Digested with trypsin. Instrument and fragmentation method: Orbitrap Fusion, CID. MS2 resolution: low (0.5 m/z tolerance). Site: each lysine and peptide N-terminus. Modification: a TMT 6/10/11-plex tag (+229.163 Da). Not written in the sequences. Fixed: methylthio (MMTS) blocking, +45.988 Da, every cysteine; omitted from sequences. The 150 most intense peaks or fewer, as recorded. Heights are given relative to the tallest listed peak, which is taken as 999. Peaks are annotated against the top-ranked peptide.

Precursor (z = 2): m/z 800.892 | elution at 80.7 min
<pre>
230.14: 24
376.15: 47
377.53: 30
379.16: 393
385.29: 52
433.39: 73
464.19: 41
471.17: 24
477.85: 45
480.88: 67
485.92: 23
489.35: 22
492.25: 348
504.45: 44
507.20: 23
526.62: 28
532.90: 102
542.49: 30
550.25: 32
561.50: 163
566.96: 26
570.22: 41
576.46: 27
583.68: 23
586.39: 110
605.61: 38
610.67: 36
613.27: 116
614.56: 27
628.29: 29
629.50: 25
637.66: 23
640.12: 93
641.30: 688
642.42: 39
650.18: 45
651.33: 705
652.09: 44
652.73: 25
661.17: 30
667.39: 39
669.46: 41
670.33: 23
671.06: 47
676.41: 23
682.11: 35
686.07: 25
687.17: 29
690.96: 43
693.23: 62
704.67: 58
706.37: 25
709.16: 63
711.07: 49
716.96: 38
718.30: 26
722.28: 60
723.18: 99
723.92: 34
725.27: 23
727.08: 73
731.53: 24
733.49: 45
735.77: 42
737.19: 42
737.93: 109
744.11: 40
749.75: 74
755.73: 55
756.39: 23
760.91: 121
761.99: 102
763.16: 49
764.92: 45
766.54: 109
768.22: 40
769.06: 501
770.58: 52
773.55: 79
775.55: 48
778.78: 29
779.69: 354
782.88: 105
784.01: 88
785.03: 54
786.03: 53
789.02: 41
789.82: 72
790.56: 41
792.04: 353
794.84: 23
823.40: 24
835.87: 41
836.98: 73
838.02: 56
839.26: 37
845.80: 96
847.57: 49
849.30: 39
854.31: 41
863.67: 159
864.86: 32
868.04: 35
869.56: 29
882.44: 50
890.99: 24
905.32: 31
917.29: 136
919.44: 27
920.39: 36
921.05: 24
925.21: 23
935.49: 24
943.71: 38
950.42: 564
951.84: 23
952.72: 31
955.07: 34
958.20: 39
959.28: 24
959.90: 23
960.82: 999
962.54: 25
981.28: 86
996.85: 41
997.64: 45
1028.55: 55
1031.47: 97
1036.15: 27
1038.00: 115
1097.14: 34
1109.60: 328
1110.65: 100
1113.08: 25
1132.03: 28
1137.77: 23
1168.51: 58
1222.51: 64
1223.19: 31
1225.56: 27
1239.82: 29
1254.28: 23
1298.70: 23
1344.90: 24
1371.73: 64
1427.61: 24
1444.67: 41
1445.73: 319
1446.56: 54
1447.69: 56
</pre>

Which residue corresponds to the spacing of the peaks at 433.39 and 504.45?
A difference of 71.06 is observed; it matches alanine (A), residue mass 71.04.

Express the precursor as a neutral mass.
1599.769 Da, which is the difference m/z − 1.00728 multiplied by 2.

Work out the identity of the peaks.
[(960.82, "y7"), (651.33, "y4"), (641.30, "b3"), (950.42, "b6"), (379.16, "b1"), (792.04, "p-H2O++"), (492.25, "b2"), (1109.60, "y8"), (863.67, "y6"), (613.27, "a3"), (766.54, "y5"), (1110.65, "y8 13C"), (433.39, "y2"), (1168.51, "b8"), (504.45, "y3"), (642.42, "b3 13C"), (864.86, "y6 13C"), (1225.56, "b9")]

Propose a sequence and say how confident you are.
CLCPPDFAGK
Certainty: 0.99

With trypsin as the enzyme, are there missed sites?
None present.

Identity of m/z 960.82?
The ion y7 accounts for m/z 960.82: the last 7 residues (PPDFAGK), charge 1+.

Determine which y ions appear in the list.
y2, y3, y4, y5, y6, y7 and y8.